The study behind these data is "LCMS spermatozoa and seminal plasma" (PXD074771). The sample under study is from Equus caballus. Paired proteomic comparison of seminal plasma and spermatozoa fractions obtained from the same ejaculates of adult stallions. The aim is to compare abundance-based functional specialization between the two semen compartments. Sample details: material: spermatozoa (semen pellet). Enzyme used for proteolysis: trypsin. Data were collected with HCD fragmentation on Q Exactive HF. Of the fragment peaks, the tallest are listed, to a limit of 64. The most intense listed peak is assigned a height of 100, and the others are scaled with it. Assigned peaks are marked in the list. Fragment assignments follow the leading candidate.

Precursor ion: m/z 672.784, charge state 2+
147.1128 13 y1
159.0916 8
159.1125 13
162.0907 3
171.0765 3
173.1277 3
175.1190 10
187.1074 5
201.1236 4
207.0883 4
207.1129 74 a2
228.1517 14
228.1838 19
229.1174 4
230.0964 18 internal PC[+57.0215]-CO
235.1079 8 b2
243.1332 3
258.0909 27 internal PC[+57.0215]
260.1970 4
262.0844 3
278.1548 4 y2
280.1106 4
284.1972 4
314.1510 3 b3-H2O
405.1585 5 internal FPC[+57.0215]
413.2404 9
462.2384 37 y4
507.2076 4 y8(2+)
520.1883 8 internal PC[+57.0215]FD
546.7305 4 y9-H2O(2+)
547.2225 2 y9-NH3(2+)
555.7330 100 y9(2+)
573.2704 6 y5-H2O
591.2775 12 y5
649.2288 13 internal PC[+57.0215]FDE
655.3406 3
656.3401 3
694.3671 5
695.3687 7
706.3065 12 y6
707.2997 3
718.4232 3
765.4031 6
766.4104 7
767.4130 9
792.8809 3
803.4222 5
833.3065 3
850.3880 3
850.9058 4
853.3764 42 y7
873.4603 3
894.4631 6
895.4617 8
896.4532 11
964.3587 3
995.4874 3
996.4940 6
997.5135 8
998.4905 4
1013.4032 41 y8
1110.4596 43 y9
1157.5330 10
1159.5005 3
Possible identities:
  SFPC[+57.0215]FDEPSMK	near certain
Formula: C59H85N13O19S2; Calculated monoisotopic mass: 1343.5526 Da; Backbone bonds with an ion: 8 of 10; Observed mass: 1343.553 Da; Stretches of unproven order: S1-F2, P8-S9